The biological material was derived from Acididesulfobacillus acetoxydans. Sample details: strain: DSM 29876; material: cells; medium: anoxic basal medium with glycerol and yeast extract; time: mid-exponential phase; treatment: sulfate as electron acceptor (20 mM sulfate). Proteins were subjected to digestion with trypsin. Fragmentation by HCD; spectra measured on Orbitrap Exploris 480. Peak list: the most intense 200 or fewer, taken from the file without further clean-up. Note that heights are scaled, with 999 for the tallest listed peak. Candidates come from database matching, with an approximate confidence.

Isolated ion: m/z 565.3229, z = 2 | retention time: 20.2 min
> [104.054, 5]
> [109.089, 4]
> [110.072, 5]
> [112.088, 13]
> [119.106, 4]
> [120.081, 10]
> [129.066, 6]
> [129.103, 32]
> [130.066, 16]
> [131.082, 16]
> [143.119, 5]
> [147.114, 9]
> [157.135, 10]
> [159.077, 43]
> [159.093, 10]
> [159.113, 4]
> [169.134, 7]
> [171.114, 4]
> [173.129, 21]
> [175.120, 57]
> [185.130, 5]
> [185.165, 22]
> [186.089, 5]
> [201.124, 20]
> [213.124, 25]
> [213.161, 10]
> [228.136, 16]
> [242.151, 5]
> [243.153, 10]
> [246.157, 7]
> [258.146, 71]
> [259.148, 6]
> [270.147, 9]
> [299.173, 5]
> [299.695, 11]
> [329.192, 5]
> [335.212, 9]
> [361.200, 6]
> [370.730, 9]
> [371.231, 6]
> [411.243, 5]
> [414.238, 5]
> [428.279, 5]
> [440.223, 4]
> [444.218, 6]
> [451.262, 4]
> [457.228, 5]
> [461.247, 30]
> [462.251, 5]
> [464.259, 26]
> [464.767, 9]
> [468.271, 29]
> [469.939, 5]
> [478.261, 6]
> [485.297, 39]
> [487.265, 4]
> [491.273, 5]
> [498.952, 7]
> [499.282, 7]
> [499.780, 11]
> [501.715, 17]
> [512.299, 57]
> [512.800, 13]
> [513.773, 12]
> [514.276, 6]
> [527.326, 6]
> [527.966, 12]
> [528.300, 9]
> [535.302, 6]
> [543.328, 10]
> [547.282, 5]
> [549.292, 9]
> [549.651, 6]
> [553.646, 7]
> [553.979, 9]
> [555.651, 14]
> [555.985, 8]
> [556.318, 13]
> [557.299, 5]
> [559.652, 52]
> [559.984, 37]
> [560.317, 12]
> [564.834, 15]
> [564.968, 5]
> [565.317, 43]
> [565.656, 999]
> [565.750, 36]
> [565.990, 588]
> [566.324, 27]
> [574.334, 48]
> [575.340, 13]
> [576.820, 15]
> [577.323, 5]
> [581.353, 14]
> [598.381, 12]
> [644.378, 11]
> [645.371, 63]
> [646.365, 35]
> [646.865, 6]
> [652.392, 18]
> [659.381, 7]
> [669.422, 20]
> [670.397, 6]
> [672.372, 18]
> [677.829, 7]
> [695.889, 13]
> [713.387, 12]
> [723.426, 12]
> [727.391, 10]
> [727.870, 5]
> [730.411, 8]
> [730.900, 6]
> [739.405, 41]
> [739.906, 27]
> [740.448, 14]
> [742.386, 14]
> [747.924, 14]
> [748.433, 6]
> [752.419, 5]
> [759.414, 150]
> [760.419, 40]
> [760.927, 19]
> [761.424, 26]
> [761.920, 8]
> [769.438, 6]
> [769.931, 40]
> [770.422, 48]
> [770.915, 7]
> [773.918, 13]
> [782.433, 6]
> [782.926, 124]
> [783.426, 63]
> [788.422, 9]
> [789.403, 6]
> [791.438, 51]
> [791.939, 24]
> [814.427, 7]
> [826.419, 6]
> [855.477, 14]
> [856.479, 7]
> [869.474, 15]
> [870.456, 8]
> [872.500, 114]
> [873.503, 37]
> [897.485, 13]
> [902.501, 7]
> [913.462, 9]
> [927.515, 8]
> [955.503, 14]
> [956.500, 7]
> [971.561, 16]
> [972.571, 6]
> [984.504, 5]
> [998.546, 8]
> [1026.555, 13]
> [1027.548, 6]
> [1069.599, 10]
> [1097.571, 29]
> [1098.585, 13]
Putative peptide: SAVLNALNTAR, confident, 99%
Mods: none
Chemical formula: C47H84N16O16
Calculated mass: 1128.6251 Da
Error: +5.4 ppm
Bonds covered: 8 of 10
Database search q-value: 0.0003
Taxon: Acididesulfobacillus acetoxydans
Identified fragments:
y1: 175.120
y2: 246.157
y4: 461.247
y5: 574.334
y6: 645.371
y7: 759.414
y8: 872.500
y9: 971.561
b2: 159.077
b3: 258.146
b6: 556.318
y3-H2O: 329.192
y4-NH3: 444.218
y7-NH3: 742.386
y8-NH3: 855.477
a2: 131.082
int(LNA): 299.173
R-NH3 immonium: 112.088
b3 iso1: 259.148
y4 iso1: 462.251
y5 iso1: 575.340
y7 iso1: 760.419
y7 iso2: 761.424
y8-NH3 iso1: 856.479
y8 iso1: 873.503
y9 iso1: 972.571
Likely interfering peptide: ISSVREPWAAIGPRR, 3+, precursor 565.66. Ions: b2 201.124, y4 485.297, b5 543.328, y5 598.381, y6 669.422, b6 672.372, b8 955.503